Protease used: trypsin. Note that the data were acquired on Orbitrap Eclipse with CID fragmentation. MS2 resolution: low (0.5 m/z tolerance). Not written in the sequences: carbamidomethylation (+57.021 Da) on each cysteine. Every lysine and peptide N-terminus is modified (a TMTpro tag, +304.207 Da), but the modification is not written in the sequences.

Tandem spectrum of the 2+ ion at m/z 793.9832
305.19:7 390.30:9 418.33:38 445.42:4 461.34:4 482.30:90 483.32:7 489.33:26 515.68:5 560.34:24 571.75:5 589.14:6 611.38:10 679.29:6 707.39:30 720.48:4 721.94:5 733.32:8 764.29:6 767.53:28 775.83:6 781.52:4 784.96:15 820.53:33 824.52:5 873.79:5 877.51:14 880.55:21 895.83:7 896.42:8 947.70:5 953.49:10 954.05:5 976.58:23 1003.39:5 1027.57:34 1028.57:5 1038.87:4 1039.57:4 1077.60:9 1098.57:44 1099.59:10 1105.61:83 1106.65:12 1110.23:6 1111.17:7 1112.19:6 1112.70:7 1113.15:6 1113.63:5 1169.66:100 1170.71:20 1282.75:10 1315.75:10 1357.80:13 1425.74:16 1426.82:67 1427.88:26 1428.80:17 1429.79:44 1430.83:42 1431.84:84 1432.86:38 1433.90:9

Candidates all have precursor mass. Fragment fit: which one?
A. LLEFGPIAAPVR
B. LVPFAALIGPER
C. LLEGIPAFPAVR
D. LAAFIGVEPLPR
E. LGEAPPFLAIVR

D, peptide LAAFIGVEPLPR. In terms of matched b and y ions, the counts are 3 for A, 3 for B, 3 for C, 16 for D and 4 for E.

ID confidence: confident
Fragment ions:
482.30  y4
611.38  y5
767.53  y7
880.55  y8
1027.57  y9
1098.57  y10
1169.66  y11
418.33  b1
489.33  b2
560.34  b3
707.39  b4
820.53  b5
877.51  b6
976.58  b7
1105.61  b8
1315.75  b10
390.30  a1
461.34  a2
1077.60  a8
784.96  prec-H2O²⁺
483.32  y4 isotope
1028.57  y9 isotope
1099.59  y10 isotope
1106.65  b8 isotope
1170.71  y11 isotope